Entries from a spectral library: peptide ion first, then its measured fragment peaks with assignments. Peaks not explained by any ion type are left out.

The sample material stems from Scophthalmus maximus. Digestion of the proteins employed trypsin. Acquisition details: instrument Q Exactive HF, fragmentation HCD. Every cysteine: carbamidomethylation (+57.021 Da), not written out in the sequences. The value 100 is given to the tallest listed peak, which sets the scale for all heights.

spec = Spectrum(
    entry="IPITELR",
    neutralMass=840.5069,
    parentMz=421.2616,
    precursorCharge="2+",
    masses=np.array([158.092, 175.119, 183.150, 211.144, 271.177, 288.203, 324.231, 364.718, 407.266, 417.243, 425.277, 518.295, 536.311, 554.317, 631.376, 728.433]),
    heights=np.array([12, 49, 45, 39, 10, 70, 9, 100, 8, 6, 6, 31, 9, 22, 35, 9]),
    annotation=["y1-NH3", "y1", "a2", "b2", "y2-NH3", "y2", "b3", "y6++", "b4-H2O", "y3", "b4", "y4", "b5-H2O", "b5", "y5", "y6"]
)
Match probability: 0.99